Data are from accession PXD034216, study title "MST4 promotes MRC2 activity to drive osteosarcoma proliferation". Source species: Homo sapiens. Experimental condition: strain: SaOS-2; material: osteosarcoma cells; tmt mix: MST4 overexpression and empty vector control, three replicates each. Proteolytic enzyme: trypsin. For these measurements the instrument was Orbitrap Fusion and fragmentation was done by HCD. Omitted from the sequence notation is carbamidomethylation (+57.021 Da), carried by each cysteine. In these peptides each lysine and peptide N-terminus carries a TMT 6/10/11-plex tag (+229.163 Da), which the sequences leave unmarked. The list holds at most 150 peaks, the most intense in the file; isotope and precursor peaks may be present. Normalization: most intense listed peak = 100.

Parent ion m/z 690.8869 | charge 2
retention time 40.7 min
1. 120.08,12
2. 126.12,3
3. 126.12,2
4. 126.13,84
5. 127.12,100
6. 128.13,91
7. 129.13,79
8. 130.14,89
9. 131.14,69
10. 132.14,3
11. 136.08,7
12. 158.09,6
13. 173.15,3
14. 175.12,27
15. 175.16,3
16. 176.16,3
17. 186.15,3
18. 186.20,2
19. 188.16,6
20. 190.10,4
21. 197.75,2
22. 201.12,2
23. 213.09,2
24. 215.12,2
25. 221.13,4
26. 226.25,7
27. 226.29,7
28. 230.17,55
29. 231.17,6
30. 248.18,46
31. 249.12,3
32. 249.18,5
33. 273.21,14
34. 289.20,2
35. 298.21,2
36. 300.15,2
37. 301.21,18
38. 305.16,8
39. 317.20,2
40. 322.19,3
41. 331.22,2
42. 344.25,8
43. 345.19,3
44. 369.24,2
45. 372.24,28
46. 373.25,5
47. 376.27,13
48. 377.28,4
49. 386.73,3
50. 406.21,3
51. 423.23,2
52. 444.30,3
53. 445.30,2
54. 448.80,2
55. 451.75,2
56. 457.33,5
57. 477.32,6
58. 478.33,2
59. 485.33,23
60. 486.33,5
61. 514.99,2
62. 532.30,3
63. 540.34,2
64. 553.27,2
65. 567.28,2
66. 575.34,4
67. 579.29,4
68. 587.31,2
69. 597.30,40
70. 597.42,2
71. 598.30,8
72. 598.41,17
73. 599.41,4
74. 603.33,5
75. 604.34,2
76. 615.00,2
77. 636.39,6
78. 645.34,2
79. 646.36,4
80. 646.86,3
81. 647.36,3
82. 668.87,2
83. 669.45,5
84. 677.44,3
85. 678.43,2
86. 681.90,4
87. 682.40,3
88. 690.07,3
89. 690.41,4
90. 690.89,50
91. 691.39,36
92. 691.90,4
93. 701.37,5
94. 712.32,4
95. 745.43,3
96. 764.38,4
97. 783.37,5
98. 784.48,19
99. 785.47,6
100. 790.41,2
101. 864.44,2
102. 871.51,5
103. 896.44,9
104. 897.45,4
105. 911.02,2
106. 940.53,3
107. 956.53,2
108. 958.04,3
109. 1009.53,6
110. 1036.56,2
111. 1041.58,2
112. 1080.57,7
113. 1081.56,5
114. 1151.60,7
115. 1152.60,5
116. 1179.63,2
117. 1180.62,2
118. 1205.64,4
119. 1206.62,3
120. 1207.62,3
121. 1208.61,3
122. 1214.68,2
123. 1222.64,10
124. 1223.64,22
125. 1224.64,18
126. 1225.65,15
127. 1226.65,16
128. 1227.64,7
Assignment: AAIIADSSTFR
Estimated probability: 99%
Chemical formula: C58[13C]4H102N15[15N]O19 | Taxon: Homo sapiens | Stretches of unproven order: none
Ions assigned:
mz,ion
127.12,reporter ion
128.13,reporter ion
130.14,reporter ion
126.13,reporter ion
129.13,reporter ion
131.14,reporter ion
230.17,cleaved tag
690.89,precursor^2
597.30,y5
691.39,precursor^2 iso1
372.24,b2
175.12,y1
485.33,b3
784.48,b6
301.21,b1
598.41,b4
273.21,a1
120.08,immonium F
896.44,y8
305.16,y2-NH3
344.25,a2
598.30,y5 iso1
1080.57,y10
158.09,y1-NH3
1009.53,y9
231.17,cleaved tag iso1
871.51,b7
486.33,b3 iso1
669.45,b5
457.33,a3
373.25,b2 iso1
783.37,y7
221.13,internal-TF-CO
691.90,precursor^2 iso2
579.29,y5-H2O
712.32,y6
599.41,b4 iso1
897.45,y8 iso1
322.19,y2
406.21,y3-NH3
940.53,b8-H2O
132.14,reporter ion iso1
126.12,reporter ion
249.12,internal-TF
423.23,y3
1041.58,b9-H2O
300.15,internal-IAD
298.21,internal-AII
126.12,reporter ion